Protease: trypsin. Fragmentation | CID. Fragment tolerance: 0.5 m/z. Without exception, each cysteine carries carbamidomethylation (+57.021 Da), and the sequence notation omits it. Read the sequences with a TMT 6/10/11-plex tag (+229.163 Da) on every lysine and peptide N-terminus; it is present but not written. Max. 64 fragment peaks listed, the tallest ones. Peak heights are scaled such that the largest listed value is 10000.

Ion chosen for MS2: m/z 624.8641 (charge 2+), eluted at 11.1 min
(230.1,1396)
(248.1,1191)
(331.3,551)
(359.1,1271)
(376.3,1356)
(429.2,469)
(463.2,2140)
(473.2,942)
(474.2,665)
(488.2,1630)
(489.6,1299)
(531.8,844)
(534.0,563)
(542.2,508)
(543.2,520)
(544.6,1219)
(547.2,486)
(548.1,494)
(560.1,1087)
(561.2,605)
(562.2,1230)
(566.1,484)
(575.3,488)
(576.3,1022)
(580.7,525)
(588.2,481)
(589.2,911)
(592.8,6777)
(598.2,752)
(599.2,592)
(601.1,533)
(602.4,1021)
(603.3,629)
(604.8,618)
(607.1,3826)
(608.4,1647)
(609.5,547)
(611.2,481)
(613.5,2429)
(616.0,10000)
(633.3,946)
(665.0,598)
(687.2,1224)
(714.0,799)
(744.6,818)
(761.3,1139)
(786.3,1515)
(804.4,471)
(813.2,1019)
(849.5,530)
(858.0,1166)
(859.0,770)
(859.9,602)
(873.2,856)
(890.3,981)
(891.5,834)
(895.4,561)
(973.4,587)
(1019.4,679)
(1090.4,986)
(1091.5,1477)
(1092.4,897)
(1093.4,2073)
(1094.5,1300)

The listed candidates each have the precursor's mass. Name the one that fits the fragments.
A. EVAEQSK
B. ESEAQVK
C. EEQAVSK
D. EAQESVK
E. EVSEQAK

Best fit: C
Matched b and y ions by option: 6 for A, 6 for B, 12 for C, 6 for D and 5 for E.

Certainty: 0.99
Fragment annotation:
a1 331.3
b1 359.1
y1 376.3
y2 463.2
b2 488.2
y3 562.2
a3 588.2
b3-H2O 598.2
precursor-H2O^2 616.0
y4 633.3
b4 687.2
y5 761.3
b5 786.3
b6 873.2
y6 890.3